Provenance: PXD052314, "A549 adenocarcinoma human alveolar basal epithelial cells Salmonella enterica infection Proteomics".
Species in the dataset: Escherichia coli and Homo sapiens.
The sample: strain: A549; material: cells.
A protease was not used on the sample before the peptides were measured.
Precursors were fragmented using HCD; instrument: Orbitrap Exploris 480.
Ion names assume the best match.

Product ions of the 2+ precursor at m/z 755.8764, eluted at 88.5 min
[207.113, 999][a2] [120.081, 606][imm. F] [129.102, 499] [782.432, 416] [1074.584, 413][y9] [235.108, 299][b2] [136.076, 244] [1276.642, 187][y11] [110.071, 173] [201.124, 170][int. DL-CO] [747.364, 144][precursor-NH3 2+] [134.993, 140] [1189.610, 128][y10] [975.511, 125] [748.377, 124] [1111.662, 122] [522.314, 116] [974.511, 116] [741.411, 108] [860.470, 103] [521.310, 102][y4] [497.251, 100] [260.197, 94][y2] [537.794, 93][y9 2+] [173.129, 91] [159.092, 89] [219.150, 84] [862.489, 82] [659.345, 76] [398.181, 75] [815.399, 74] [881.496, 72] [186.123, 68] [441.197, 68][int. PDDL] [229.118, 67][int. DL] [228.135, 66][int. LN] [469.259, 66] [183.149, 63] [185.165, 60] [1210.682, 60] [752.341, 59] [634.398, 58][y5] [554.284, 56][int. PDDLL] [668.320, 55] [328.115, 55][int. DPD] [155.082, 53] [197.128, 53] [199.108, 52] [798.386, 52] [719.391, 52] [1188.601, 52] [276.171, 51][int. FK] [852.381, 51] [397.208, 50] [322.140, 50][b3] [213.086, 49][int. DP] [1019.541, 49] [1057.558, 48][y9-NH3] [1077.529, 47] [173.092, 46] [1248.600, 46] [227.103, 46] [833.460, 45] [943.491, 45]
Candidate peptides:
- SFSDPDDLLNFKL | almost certain
Modifications: none; Molecular formula: C69H103N15O23; Monoisotopic mass: 1509.7351 Da; Share of listed intensity explained: 48%; Backbone bonds with an ion: 6 of 12; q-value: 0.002; Protein: NEDD8-conjugating enzyme Ubc12 (UBE2M, P61081); Residues: 50-62; Organism: Homo sapiens; Order taken from the database: S1-F2, P5-L8, N10-F11, K12-L13